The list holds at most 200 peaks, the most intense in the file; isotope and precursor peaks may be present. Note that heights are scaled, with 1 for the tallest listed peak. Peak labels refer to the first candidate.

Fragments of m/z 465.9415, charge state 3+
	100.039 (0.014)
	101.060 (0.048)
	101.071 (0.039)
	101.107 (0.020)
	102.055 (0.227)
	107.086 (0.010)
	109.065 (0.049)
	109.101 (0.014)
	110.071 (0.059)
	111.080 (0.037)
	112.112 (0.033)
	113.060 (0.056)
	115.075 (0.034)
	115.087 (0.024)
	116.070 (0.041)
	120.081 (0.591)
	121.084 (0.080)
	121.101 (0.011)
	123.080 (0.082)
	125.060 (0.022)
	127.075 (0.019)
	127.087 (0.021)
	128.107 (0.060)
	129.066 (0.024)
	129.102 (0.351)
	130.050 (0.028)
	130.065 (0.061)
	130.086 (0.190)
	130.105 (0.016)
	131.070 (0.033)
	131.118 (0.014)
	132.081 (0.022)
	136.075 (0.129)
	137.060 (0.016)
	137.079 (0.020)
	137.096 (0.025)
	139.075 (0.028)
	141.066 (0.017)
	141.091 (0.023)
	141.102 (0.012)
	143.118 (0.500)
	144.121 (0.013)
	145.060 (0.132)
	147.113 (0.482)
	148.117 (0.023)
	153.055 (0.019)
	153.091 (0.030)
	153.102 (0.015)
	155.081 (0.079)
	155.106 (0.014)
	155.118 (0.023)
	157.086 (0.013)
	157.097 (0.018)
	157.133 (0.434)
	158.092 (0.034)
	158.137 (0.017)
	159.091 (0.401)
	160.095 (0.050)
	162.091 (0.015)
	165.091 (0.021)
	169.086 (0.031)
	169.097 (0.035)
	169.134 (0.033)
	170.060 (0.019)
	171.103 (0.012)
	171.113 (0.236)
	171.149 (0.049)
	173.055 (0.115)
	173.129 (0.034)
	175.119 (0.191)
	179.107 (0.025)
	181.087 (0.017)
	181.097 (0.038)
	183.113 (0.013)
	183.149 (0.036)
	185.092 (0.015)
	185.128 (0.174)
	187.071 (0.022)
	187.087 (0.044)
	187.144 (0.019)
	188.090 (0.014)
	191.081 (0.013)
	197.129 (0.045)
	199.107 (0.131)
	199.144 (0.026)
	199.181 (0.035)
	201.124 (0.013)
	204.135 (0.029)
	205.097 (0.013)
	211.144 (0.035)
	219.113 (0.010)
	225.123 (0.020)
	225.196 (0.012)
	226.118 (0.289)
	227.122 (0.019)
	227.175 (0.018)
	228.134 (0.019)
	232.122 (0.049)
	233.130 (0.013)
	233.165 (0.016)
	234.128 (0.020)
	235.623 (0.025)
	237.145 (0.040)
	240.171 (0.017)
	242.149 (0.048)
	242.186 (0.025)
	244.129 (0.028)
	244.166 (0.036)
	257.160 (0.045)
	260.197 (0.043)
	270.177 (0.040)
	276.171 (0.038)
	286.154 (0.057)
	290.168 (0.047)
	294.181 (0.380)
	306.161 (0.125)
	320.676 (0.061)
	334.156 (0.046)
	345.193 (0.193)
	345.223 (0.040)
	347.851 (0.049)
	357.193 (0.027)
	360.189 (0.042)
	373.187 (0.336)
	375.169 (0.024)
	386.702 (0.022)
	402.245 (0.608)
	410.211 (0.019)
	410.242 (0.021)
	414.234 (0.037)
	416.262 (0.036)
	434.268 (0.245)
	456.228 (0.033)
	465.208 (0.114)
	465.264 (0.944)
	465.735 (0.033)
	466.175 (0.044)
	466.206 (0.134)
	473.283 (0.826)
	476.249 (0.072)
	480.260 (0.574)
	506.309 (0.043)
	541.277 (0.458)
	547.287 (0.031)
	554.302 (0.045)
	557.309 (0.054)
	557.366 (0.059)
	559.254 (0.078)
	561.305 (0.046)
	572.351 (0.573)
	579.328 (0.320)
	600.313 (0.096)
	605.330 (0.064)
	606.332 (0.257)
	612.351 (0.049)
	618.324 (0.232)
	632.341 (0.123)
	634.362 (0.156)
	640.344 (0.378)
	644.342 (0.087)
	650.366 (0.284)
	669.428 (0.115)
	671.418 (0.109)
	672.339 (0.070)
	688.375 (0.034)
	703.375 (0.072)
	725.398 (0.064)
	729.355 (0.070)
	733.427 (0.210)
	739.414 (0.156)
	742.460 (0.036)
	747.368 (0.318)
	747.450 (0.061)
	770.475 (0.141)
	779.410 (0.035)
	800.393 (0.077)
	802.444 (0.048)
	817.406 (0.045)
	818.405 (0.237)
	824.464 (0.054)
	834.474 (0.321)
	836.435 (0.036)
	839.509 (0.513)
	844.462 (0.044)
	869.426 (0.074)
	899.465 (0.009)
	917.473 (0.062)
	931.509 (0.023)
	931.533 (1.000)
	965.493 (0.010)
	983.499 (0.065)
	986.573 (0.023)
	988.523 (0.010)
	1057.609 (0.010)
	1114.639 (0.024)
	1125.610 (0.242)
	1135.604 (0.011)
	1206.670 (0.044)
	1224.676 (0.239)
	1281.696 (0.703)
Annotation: y1 +R (175.12); y3 +AV (345.22); y4 +G (402.25); y5 +A (473.28); y5 2+ (237.15); y6 +V (572.35); y7 +V (671.42); y8 +A (742.46); y9 +P (839.51); y10 +F (986.57); y11 +A (1057.61); y12 +G (1114.64); b2 +AL (185.13); b5 +PGA (410.24); b6 +F (557.31); b8 +PA (725.40); b9 +V (824.46); y1-NH3 (158.09); y2-NH3 (257.16); a2 (157.13); internal PGA (226.12); internal VAG (228.13); internal PGAF (373.19); internal PGAFPA (541.28); immonium F (120.08); immonium F isotope (121.08); a2 isotope (158.14); internal PGA isotope (227.12)
Peptide: ALPGAFPAVVAGAVR (0.99)
Calculated monoisotopic mass: 1394.8034 Da
Bond coverage: 12 of 14

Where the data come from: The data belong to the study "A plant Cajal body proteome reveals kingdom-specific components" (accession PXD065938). Origin (species): Nicotiana benthamiana. Conditions of this sample: material: leaf nuclear fractions and isolated Cajal bodies; extract: fluorescence-activated sorted nuclei and particles, crosslink reversed; method: label-free, Orbitrap Exploris 480, top20 HCD; pooled peak list. Digestion protease: trypsin. Fragments with a clear isotope pattern were recalculated as singly charged ions.